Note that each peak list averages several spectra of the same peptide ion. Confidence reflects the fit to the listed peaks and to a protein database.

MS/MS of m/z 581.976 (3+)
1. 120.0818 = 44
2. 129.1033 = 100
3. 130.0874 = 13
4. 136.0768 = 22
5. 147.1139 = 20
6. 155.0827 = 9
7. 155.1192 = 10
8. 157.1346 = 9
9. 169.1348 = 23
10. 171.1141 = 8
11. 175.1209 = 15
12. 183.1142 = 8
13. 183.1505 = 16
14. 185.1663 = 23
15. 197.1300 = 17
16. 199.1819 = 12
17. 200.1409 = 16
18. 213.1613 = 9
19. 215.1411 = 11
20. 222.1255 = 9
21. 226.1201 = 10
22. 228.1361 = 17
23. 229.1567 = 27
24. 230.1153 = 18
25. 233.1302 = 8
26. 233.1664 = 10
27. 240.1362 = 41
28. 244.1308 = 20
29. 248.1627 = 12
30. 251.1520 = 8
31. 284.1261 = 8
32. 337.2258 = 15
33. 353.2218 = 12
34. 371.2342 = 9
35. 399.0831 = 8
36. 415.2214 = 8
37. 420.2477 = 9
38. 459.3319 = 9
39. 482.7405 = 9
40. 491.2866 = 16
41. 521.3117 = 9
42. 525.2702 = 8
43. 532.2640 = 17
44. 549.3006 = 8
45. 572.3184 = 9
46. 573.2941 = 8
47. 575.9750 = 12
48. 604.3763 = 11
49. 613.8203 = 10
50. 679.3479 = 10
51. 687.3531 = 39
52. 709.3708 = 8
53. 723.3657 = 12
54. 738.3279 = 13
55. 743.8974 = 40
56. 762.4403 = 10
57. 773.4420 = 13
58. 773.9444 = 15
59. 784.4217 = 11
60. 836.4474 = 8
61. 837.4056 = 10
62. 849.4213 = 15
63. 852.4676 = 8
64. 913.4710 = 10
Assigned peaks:
147.1139  y1
248.1627  y2
420.2477  y4
491.2866  y5
604.3763  y6
762.4403  y8
913.4710  y9
549.3006  y11++
613.8203  y12++
687.3531  y13++
743.8974  y14++
371.2342  b3
129.1033  y1-H2O
130.0874  y1-NH3
240.1362  b2-H2O
353.2218  b3-H2O
482.7405  b8-H2O++
575.9750  precursor-H2O+++
226.1201  int. ATA-H2O
244.1308  int. ATA
120.0818  imm. F
Top candidate: EKIFEALESALATATK, carrying a sodium ion in place of a proton (+21.982 Da) at an undetermined site
Confidence: confident, 99%
Alternative assignments: none in contention
From protein: Transcription termination/antitermination protein NusA (nusA, P0AFF6)

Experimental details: The sample analysed here came from Escherichia coli. Frag. method: HCD.